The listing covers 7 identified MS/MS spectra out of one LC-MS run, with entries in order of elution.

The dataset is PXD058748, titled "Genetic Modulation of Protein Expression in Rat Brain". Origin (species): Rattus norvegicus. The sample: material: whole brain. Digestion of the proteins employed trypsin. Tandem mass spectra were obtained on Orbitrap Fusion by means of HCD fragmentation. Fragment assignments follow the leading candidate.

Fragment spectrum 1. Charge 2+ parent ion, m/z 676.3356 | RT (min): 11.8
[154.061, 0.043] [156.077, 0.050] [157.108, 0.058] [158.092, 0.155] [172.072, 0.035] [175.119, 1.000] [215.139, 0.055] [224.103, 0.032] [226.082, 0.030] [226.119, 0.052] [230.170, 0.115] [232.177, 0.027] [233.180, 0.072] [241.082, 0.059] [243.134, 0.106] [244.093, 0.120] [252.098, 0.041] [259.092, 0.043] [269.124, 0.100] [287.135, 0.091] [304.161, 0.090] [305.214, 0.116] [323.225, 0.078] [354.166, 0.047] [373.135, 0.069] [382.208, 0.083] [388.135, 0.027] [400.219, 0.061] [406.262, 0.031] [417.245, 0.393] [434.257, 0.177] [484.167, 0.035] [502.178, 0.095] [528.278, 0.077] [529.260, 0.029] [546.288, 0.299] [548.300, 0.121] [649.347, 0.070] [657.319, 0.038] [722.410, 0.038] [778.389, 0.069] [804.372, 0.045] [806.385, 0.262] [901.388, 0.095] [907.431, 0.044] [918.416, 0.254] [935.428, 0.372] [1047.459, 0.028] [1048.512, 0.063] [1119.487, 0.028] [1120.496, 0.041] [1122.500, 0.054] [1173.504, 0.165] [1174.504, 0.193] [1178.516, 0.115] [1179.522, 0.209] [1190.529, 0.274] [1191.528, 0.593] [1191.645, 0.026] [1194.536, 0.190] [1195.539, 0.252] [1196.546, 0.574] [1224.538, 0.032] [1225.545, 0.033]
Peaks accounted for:
175.12,y1 +R
304.16,y2 +E
417.25,y3 +L
546.29,y4 +E
804.37,y6 +EE
918.42,y7 +N
434.26,b1 +(tmtpro)-E
548.30,b2 +N
806.39,b4 +EE
935.43,b5 +E
1048.51,b6 +L
157.11,y1-H2O
158.09,y1-NH3
287.14,y2-NH3
400.22,y3-NH3
528.28,y4-H2O
529.26,y4-NH3
657.32,y5-H2O
901.39,y7-NH3
406.26,a1
649.35,a3
778.39,a4
907.43,a5
215.14,internal-EL-CO
226.08,internal-NE-H2O
241.08,internal-EE-H2O
243.13,internal-EL
244.09,internal-NE
259.09,internal-EE
373.14,internal-NEE
388.14,internal-EEE
502.18,internal-NEEE
305.21,tag ion
Proposed peptide: (tmtpro)-ENEEELER
Chance of being right: 99%

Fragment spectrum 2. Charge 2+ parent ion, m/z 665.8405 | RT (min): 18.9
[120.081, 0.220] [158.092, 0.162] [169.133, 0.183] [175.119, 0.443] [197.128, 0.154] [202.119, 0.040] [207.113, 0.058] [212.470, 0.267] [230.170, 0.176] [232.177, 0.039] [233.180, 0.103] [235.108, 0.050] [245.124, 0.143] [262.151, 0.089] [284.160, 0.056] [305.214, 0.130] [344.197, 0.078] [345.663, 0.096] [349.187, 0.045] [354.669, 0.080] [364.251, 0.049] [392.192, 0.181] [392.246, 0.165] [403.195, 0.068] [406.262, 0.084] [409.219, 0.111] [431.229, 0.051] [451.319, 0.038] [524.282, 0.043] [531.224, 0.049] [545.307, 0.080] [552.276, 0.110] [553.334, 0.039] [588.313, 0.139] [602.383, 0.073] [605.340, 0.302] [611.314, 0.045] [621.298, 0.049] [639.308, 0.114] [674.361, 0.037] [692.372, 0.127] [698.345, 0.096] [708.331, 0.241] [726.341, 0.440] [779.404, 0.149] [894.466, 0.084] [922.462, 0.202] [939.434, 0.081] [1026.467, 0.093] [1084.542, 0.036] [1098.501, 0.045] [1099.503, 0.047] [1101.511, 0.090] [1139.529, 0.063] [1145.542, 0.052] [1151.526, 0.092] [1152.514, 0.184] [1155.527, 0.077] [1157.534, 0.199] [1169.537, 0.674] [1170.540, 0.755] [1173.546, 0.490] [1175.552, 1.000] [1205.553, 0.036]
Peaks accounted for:
175.12,y1 +R
262.15,y2 +S
409.22,y3 +F
605.34,y5 +PV
692.37,y6 +S
779.40,y7 +S
939.43,y8 +C(cam)
392.25,b1 +(tmtpro)-S
552.28,b2 +C(cam)
639.31,b3 +S
726.34,b4 +S
922.46,b6 +PV
158.09,y1-NH3
245.12,y2-NH3
392.19,y3-NH3
588.31,y5-NH3
674.36,y6-H2O
621.30,b3-H2O
708.33,b4-H2O
364.25,a1
524.28,a2
611.31,a3
698.35,a4
894.47,a6
284.16,internal-SPV
344.20,internal-PVF
431.23,internal-SPVF
120.08,immonium F
305.21,tag ion
Proposed peptide: (tmtpro)-SC(cam)SSPVFSR
Chance of being right: 99%
Organism: Rattus norvegicus

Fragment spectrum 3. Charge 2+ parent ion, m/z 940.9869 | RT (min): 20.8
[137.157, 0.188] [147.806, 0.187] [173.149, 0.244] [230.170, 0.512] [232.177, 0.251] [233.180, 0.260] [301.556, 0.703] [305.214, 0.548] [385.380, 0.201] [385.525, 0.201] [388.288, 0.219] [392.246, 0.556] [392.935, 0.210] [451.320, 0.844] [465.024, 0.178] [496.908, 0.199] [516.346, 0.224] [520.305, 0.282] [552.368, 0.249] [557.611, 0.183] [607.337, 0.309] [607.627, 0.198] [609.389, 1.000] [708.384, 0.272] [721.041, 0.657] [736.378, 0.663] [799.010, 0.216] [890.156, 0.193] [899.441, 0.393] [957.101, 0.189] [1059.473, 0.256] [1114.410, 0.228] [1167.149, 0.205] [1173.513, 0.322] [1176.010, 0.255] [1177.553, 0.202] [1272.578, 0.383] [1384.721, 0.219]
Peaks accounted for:
451.32,y1 +K(tmtpro)
552.37,y2 +T
609.39,y3 +G
392.25,b1 +(tmtpro)-S
520.31,b2 +Q
607.34,b3 +S
736.38,b4 +E
899.44,b5 +Y
1059.47,b6 +C(cam)
1173.51,b7 +N
1272.58,b8 +V
708.38,a4
305.21,tag ion
Proposed peptide: (tmtpro)-SQSEYC(cam)NVGTK(tmtpro)
Chance of being right: 99%

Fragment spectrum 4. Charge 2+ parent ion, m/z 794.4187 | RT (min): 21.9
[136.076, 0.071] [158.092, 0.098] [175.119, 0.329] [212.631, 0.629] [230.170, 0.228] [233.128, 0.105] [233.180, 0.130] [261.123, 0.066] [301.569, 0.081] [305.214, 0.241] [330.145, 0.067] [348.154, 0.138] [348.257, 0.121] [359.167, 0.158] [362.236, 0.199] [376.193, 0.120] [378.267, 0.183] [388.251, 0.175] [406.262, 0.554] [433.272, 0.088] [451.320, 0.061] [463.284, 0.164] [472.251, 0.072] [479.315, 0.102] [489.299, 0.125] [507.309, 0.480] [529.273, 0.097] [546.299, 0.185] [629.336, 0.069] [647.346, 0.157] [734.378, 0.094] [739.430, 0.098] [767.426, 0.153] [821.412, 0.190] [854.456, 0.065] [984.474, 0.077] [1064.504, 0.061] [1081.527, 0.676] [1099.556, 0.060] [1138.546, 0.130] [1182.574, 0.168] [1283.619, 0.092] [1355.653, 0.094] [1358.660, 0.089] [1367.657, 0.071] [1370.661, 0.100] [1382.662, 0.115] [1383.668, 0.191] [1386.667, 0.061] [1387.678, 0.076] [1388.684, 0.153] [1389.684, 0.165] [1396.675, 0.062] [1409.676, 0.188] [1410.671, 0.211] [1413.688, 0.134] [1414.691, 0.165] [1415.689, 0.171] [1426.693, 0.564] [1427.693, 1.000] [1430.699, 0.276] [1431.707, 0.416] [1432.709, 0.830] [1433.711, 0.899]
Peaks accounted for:
175.12,y1 +R
376.19,y4 +GGS
546.30,y6 +GL
647.35,y7 +T
734.38,y8 +S
821.41,y9 +S
984.47,y10 +Y
1081.53,y11 +P
1182.57,y12 +T
406.26,b1 +(tmtpro)-T
507.31,b2 +T
767.43,b4 +PY
854.46,b5 +S
1099.56,b8 +STG
158.09,y1-NH3
359.17,y4-NH3
472.25,y5-NH3
529.27,y6-NH3
629.34,y7-H2O
1064.50,y11-NH3
489.30,b2-H2O
378.27,a1
479.32,a2
739.43,a4
330.15,internal-PYS-H2O
348.15,internal-PYS
136.08,immonium Y
305.21,tag ion
Proposed peptide: (tmtpro)-TTPYSSTGLGGSR
Chance of being right: 99%
Organism: Rattus norvegicus

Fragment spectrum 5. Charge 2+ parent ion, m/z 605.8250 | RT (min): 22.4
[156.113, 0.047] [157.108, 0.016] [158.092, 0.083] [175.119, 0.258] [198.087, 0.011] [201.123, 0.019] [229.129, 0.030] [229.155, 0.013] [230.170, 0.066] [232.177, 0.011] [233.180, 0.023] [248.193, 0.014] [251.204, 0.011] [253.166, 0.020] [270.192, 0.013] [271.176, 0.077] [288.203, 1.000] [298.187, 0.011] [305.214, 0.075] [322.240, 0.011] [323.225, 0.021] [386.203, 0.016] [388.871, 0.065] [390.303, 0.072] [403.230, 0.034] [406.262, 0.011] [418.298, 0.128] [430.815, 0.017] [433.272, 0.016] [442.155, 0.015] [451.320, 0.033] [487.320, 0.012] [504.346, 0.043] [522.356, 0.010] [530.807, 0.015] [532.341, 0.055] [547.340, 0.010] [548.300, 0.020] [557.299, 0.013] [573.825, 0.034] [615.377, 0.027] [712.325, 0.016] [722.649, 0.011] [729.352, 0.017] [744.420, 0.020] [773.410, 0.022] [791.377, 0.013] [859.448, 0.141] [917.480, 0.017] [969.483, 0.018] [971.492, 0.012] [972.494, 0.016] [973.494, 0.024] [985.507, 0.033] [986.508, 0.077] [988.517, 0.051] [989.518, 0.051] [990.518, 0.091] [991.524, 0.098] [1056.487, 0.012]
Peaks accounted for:
175.12,y1 +R
288.20,y2 +L
403.23,y3 +D
418.30,b1 +(tmtpro)-I
532.34,b2 +N
157.11,y1-H2O
158.09,y1-NH3
270.19,y2-H2O
271.18,y2-NH3
386.20,y3-NH3
729.35,y6-CH4SO
615.38,b3-CH4SO
744.42,b4-CH4SO
859.45,b5-CH4SO
390.30,a1
504.35,a2
573.83,parent-CH4SO++
305.21,tag ion
Proposed peptide: (tmtpro)-INM(ox)EDLR
Chance of being right: 95%
Organism: Rattus norvegicus

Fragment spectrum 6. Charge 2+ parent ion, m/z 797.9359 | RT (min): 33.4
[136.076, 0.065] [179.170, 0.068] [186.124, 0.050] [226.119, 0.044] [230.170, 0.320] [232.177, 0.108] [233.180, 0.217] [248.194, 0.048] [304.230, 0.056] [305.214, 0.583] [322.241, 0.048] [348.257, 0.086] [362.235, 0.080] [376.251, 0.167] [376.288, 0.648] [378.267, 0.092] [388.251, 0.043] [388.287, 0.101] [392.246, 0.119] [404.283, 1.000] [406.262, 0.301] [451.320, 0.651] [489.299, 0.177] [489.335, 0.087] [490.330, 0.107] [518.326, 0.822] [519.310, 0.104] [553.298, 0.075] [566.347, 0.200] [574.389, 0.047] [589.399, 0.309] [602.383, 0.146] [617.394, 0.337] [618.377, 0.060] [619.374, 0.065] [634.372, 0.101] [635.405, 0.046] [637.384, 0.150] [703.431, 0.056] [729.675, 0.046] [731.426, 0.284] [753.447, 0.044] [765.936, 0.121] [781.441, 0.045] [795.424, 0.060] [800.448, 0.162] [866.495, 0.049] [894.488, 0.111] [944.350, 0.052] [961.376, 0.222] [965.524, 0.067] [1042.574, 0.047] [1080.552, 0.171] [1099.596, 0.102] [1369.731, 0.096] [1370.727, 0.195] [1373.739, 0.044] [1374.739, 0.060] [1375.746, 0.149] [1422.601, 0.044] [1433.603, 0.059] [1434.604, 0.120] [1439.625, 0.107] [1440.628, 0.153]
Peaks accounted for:
451.32,y1 +K(tmtpro)
566.35,y2 +D
637.38,y3 +A
800.45,y4 +Y
1042.57,y6 +LE
406.26,b1 +(tmtpro)-T
553.30,b2 +M(ox)
795.42,b4 +LE
619.37,y3-H2O
489.30,b2-CH4SO
602.38,b3-CH4SO
731.43,b4-CH4SO
894.49,b5-CH4SO
965.52,b6-CH4SO
1080.55,b7-CH4SO
378.27,a1
765.94,parent-CH4SO++
136.08,immonium Y
305.21,tag ion
Proposed peptide: (tmtpro)-TM(ox)LEYADK(tmtpro)
Chance of being right: 99%

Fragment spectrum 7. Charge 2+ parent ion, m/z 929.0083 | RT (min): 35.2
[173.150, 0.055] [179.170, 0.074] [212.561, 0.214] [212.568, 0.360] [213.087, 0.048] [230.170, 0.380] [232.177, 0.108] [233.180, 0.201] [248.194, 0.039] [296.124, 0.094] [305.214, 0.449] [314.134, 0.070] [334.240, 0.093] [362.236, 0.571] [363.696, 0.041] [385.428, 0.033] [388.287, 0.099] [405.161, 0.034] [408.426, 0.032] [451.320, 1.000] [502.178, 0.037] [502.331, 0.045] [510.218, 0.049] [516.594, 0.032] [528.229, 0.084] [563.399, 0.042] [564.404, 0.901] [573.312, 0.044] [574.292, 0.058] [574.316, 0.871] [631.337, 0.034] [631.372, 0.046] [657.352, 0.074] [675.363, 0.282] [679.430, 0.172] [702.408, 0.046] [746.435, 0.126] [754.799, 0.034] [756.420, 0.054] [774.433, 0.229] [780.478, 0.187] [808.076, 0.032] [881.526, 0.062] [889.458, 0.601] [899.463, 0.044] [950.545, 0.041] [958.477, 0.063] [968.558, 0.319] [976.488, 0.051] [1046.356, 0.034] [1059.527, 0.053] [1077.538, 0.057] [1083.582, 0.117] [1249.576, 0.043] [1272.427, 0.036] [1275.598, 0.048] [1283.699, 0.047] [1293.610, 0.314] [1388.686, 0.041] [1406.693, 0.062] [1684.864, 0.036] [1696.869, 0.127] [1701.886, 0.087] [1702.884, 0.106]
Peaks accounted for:
451.32,y1 +K(tmtpro)
564.40,y2 +I
679.43,y3 +D
780.48,y4 +T
881.53,y5 +T
968.56,y6 +S
1083.58,y7 +D
1283.70,y9 +TV
362.24,b1 +(tmtpro)-G
574.32,b3 +PD
675.36,b4 +T
774.43,b5 +V
889.46,b6 +D
976.49,b7 +S
1077.54,b8 +T
1293.61,b10 +TD
1406.69,b11 +I
950.55,y6-H2O
657.35,b4-H2O
756.42,b5-H2O
958.48,b7-H2O
1059.53,b8-H2O
1275.60,b10-H2O
1388.69,b11-H2O
334.24,a1
746.44,a5
213.09,internal-PD
296.12,internal-PDT-H2O
314.13,internal-PDT
405.16,internal-DSTT
528.23,internal-PDTVD
305.21,tag ion
Proposed peptide: (tmtpro)-GPDTVDSTTDIK(tmtpro)
Chance of being right: 99%
Organism: Rattus norvegicus